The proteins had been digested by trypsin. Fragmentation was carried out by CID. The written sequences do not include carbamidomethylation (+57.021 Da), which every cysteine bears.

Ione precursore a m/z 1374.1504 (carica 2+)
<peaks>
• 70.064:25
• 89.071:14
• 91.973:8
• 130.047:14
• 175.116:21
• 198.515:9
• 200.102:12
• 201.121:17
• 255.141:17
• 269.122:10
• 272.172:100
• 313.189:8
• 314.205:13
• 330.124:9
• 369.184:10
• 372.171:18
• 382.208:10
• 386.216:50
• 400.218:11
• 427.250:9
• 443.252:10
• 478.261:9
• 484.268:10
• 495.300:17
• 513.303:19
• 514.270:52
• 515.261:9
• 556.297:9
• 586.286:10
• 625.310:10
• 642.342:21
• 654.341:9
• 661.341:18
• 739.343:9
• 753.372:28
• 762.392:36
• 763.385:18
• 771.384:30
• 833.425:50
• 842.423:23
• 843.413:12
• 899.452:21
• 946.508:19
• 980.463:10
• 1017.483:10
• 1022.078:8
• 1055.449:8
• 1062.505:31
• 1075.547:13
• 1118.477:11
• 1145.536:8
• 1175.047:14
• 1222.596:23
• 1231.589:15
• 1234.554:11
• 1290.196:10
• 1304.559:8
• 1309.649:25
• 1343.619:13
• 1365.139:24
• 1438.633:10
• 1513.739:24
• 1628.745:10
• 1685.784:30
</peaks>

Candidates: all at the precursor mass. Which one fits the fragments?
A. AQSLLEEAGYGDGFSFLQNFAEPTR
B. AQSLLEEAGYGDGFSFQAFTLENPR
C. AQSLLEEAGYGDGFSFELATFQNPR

Answer: C

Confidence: very strong, 99%
Labelled peaks: 70.064 immonium P, 175.116 y1, 200.102 b2, 201.121 internal SL, 255.141 y2-NH3, 269.122 b3-H2O, 272.172 y2, 314.205 internal SLL, 369.184 y3-NH3, 382.208 b4-H2O, 386.216 y3, 400.218 b4, 443.252 internal SLLE, 513.303 b5, 514.270 y4, 625.310 b6-NH3, 642.342 b6, 661.341 y5, 753.372 b7-H2O, 762.392 y6, 771.384 b7, 833.425 y7, 842.423 b8, 899.452 b9, 946.508 y8, 1062.505 b10, 1075.547 y9, 1234.554 b12, 1309.649 y11, 1365.139 precursor-H2O++, 1438.633 b14, 1513.739 y13, 1628.745 y14, 1685.784 y15